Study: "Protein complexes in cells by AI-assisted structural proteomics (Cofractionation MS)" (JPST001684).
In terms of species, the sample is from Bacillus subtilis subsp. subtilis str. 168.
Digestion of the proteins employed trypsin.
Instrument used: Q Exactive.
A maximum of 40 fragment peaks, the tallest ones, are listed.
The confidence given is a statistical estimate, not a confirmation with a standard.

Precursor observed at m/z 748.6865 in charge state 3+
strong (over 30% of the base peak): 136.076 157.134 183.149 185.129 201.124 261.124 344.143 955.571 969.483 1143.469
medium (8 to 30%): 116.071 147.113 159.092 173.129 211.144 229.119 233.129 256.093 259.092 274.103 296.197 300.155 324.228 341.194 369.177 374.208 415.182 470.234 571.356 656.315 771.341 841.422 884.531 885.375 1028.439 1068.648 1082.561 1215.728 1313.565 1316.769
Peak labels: 136.076 (immonium Y), 147.113 (y1), 159.092 (immonium W), 233.129 (a2), 261.124 (b2), 324.228 (internal PII), 341.194 (y3), 374.208 (b3), 415.182 (internal IEDG), 470.234 (y4), 656.315 (y5), 771.341 (y6), 885.375 (y7), 1028.439 (y8), 1143.469 (y9), 1313.565 (y11)
Possible identities:
1) YPIISIEDGLDE(+14.02)NDWEGHK (0.85)
Elemental formula: C100H146N24O35 | Precursor mass error: -0.3 ppm | Bonds covered: 11 of 18 | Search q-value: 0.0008 | Measured neutral mass: 2243.038 Da